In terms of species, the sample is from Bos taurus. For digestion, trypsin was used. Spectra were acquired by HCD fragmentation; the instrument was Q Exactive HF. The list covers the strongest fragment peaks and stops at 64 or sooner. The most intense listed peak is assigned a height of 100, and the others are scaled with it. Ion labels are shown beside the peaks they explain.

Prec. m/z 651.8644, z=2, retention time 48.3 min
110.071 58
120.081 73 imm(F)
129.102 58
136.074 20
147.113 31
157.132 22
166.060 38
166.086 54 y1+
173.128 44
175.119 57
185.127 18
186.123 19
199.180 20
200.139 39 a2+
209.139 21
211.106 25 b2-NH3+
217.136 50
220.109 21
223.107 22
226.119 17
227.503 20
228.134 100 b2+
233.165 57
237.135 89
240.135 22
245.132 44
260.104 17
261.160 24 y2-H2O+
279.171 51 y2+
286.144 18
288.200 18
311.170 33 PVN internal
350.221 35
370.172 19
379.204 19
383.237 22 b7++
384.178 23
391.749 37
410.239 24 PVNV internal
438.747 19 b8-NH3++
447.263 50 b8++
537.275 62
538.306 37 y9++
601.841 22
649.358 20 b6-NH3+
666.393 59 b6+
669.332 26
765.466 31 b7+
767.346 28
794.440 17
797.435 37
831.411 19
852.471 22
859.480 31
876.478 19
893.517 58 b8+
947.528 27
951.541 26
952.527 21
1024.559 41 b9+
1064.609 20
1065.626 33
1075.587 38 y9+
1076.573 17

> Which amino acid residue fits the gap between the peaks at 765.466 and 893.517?
Taking the difference yields 128.051, in agreement with glutamine (Q), residue mass 128.059.

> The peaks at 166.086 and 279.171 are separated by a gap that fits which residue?
Gap: 113.085 | Match: leucine or isoleucine (L/I) | Residue mass: 113.084

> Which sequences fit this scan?
* VQKPVNVQMLF (prob. 0.99)

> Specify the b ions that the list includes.
b2, b6, b7, b8 and b9.

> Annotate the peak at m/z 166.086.
It is y1+ at m/z 166.086: the last residue (F), charge 1+.

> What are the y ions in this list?
y1, y2 and y9.

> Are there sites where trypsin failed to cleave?
There are none.